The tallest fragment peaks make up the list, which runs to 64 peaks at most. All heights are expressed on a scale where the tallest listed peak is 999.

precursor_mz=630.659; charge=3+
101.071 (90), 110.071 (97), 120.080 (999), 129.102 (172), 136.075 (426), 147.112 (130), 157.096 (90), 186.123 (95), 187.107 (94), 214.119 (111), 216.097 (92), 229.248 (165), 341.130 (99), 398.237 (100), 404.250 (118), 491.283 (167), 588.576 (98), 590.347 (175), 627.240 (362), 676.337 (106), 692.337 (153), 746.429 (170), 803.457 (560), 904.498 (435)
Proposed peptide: M[+15.9949]TTNYIFVTGGVVSSLGK
Match confidence: strong, 90%
Also possible: n/a
Elemental formula: C84H136N20O27S; Monoisotopic mass: 1888.9605 Da; Share of listed intensity explained: 82%; Protein: CTP synthase (pyrG, Q9KPC4); Protein positions: 1-18; Taxon: Vibrio cholerae; Observed mass: 1888.955 Da; Order not shown by the fragments: M1-Y5, I6-V8, G11-V12, S15-G17
Peak assignments:
| m/z | ion |
|---|---|
| 120.080 | imm. F |
| 129.102 | y1-H2O+ |
| 136.075 | imm. Y |
| 147.112 | y1+ |
| 157.096 | int GV |
| 186.123 | y2-H2O+ |
| 187.107 | y2-NH3+ |
| 214.119 | int GGV |
| 216.097 | int TN |
| 404.250 | y4+ |
| 491.283 | y5+ |
| 590.347 | y6+ |
| 627.240 | b5+ |
| 746.429 | y8+ |
| 803.457 | y9+ |
| 904.498 | y10+ |

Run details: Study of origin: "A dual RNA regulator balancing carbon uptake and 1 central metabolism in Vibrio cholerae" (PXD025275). The sample originates from Vibrio cholerae O1 biovar El Tor str. N16961. The sample: material: cell lysate immunoprecipitate; genotype: wild type with SPA-tagged vcdP over-expression plasmid; treatment: anti-FLAG pull-down; medium: LB; time: mid-log phase. The protease here was trypsin. Mass spectrometer: Q Exactive Plus. Fragmentation method: HCD.